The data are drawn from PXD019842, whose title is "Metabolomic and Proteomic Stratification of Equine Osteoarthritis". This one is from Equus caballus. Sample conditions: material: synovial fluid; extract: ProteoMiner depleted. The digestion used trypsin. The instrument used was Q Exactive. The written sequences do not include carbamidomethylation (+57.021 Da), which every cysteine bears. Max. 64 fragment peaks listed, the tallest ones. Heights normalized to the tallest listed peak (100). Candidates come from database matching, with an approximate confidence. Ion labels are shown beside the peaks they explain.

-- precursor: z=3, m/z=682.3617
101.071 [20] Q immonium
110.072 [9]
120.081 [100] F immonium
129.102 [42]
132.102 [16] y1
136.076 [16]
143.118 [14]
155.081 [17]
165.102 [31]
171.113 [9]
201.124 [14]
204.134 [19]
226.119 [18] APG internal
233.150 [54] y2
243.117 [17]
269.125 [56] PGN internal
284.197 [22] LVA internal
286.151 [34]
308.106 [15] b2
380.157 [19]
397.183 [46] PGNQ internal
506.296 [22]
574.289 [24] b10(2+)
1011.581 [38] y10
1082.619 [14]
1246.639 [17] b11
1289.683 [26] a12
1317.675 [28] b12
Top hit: FCGTFRPAPLVAPGNQVTL
Conf.: probable
Modifications: only the fixed ones | Chemical formula: C93H145N25O25S | Calculated monoisotopic mass: 2044.0564 Da | Share of listed intensity explained: 64% | Bonds covered: 7 of 18 | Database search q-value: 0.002 | From protein: Procollagen C-endopeptidase enhancer (PCOLCE, F6WZ69) | Protein positions: 147-165 | Protein's organism: Equus caballus | Peptide ends: one end was not made by the enzyme | Residues the ladder does not order: F1-C2, G3-P9, P13-V17